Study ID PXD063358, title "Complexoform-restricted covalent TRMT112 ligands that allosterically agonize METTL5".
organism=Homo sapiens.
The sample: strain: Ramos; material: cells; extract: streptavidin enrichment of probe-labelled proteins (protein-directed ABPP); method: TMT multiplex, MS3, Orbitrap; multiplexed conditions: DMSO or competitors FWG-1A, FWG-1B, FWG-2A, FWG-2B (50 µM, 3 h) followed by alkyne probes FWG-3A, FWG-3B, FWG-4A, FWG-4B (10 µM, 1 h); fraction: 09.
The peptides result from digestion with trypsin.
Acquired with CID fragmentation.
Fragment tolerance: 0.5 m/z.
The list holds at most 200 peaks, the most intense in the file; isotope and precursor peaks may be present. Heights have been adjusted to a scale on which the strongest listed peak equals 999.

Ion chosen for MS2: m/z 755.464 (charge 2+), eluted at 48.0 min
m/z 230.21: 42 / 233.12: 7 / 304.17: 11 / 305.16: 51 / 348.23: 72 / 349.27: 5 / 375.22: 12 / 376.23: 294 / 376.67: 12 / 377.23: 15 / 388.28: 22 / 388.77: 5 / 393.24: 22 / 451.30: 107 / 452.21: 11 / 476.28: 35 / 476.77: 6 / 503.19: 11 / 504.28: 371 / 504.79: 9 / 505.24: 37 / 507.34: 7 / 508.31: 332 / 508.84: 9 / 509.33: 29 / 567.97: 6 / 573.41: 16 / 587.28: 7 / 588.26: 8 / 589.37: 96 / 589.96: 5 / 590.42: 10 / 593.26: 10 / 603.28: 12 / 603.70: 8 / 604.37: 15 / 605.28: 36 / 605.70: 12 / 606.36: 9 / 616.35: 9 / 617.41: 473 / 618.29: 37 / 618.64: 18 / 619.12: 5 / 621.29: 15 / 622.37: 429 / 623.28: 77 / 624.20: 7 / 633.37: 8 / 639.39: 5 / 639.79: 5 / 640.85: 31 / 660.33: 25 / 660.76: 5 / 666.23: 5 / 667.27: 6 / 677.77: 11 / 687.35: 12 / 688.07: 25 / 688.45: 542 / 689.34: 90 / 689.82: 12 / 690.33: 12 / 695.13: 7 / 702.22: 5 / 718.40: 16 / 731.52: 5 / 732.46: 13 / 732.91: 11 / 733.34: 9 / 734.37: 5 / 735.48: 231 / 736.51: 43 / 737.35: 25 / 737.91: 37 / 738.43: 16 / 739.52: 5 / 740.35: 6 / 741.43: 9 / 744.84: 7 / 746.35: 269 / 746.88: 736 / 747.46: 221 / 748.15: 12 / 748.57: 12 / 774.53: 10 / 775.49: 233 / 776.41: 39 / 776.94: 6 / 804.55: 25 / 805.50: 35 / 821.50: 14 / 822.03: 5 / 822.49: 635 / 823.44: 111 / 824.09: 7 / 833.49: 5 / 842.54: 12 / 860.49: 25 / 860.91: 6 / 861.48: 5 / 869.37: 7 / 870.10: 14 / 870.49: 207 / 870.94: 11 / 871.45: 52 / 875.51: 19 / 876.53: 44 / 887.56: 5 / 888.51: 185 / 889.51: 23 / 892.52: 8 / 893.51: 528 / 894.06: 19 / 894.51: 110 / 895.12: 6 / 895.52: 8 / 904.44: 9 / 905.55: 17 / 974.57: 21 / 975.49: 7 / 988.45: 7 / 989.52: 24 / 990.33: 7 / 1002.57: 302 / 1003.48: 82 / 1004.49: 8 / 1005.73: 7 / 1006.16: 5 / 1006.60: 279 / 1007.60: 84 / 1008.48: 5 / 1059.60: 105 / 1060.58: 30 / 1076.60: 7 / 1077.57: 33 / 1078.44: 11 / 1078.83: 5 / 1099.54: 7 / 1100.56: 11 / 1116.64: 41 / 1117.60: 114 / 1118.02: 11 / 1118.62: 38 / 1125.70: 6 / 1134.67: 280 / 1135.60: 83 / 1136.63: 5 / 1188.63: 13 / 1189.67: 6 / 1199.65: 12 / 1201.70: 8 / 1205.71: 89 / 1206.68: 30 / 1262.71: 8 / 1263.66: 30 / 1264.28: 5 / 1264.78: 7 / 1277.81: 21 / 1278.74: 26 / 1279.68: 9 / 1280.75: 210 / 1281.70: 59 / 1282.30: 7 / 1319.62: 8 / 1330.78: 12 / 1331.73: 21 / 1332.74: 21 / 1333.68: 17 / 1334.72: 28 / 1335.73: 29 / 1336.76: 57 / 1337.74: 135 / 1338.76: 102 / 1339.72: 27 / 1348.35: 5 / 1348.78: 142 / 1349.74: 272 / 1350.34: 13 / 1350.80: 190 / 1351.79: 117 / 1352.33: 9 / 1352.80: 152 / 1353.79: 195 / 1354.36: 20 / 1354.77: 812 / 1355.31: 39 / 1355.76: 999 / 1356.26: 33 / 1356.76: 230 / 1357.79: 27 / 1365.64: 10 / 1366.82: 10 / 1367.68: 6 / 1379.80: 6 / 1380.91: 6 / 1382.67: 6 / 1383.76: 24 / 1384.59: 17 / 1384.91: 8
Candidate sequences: {"(+304.21)-AQLASLNGK(+304.21)": "firm, 99%"}
Modifications: a TMTpro tag on the N-terminus and a TMTpro tag on K9
Elemental formula: C54[13C]14H118N14[15N]4O19
Cleavages seen: 8 of 8
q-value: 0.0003
Source protein: Deoxycytidine kinase (DCK, P27707)
Taxon: Homo sapiens
Measured neutral mass: 1508.913 Da
Fragment annotation:
ion	m/z
a1	348.23
b1	376.23
y1	451.30
y1 M+1	452.21
a2	476.28
b2	504.28
y2	508.31
a3	589.37
y3-NH3	605.28
b3	617.41
b3 M+1	618.29
y3	622.37
y3 M+1	623.28
b4	688.45
b4 M+1	689.34
y4	735.48
y4 M+1	736.51
precursor-H2O++	746.88
b5	775.49
b5 M+1	776.41
y5-H2O	804.55
y5-NH3	805.50
y5	822.49
y5 M+1	823.44
a6	860.49
b6-H2O	870.49
y6-NH3	876.53
b6	888.51
b6 M+1	889.51
y6	893.51
a7	974.57
y7-NH3	989.52
y7-NH3 M+1	990.33
b7	1002.57
b7 M+1	1003.48
y7	1006.60
y7 M+1	1007.60
b8	1059.60
b8 M+1	1060.58
y8-H2O	1116.64
y8-NH3	1117.60
y8	1134.67
y8 M+1	1135.60